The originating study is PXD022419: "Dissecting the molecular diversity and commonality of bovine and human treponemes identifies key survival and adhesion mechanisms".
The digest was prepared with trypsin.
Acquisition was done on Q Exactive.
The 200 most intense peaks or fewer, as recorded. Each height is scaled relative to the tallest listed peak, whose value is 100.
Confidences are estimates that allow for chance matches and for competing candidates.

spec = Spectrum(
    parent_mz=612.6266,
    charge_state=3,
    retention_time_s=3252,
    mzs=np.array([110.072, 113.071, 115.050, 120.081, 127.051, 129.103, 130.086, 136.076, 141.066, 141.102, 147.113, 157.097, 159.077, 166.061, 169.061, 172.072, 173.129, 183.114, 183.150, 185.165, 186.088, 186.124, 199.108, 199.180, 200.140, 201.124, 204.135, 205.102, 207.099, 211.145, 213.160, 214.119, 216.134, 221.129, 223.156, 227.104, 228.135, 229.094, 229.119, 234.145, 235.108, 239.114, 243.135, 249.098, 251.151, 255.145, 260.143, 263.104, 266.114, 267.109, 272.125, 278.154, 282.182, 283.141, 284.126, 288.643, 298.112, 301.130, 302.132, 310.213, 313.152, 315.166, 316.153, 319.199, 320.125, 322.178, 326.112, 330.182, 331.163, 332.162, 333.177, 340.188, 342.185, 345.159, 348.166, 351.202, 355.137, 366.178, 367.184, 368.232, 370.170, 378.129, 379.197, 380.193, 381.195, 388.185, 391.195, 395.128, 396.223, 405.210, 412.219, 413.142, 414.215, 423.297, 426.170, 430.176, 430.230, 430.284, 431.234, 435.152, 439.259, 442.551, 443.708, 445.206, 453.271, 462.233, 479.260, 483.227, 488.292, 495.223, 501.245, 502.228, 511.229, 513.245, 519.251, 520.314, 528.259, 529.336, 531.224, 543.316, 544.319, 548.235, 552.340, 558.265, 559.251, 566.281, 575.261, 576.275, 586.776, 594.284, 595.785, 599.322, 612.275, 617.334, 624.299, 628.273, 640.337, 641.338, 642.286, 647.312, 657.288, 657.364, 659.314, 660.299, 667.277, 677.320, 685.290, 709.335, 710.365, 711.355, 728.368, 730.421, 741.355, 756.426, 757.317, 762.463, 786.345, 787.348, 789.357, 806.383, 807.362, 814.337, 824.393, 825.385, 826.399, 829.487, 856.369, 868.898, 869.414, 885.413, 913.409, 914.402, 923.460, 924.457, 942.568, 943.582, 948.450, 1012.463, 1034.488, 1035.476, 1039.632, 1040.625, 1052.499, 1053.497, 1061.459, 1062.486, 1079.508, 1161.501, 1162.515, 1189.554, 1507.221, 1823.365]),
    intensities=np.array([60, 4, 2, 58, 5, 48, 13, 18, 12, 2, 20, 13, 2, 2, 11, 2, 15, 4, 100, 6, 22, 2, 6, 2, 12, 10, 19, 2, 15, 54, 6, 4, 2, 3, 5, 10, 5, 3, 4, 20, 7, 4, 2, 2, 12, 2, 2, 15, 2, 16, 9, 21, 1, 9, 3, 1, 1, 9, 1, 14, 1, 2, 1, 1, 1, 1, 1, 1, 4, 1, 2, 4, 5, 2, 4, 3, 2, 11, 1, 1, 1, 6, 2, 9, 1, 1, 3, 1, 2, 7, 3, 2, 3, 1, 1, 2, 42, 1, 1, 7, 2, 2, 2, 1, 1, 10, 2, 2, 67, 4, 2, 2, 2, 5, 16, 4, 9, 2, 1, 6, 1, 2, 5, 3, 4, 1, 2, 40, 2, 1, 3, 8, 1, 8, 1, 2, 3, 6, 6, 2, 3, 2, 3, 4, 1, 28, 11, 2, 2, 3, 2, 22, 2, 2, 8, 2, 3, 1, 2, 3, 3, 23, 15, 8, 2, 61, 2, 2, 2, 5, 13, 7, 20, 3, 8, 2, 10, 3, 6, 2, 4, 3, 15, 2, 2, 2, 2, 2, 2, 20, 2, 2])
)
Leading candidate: VGDFDLHEVFTGGGGNSK
Assignment confidence: 0.99
Runners-up: nothing close
Formula: C80H118N22O28; Monoisotopic mass: 1834.8486 Da; Precursor error: +5.1 ppm; Intensity explained: 36%; Bond coverage: 15 of 17; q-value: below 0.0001; Order not shown by the fragments: D5-L6, G15-N16
Fragment matches:
- imm H, 110.072
- imm F, 120.081
- a2, 129.103
- y1-NH3, 130.086
- y1, 147.113
- b2, 157.097
- internal GGG, 172.072
- y2-H2O, 216.134
- internal GGN, 229.094
- y2, 234.145
- b3, 272.125
- y7²⁺, 288.643
- internal GDF, 320.125
- y3-H2O, 330.182
- y3-NH3, 331.163
- internal DLH, 366.178
- internal DLH iso1, 367.184
- internal DFD, 378.129
- internal LHE, 380.193
- internal LHE iso1, 381.195
- y4-NH3, 388.185
- y4, 405.210
- internal GDFD, 435.152
- y5-NH3, 445.206
- y5, 462.233
- internal LHEV, 479.260
- internal DLHE, 495.223
- y6-H2O, 501.245
- y6-NH3, 502.228
- internal FDLH, 513.245
- y6, 519.251
- y7-H2O, 558.265
- y7-NH3, 559.251
- y7, 576.275
- y12-NH3²⁺, 586.776
- b6, 647.312
- b12²⁺, 659.314
- y8-NH3, 660.299
- y8, 677.320
- y14²⁺, 709.335
- y9-H2O, 806.383
- y9-NH3, 807.362
- y9, 824.393
- y17²⁺, 868.898
- a8, 885.413
- b8, 913.409
- y10, 923.460
- y10 iso1, 924.457
- b9, 1012.463
- y11-H2O, 1034.488
- y11-NH3, 1035.476
- y11, 1052.499
- y11 iso1, 1053.497
- y12, 1189.554
Looks chimeric with: NLYHLSYGMVNLPEGK, charge 3, m/z 612.31; its peaks: y2 204.135, b2 228.135, y3 333.177, b3 391.195, y4 430.230, b4 528.259, y5 543.316, b5 641.338, y7 756.426, b9 1079.508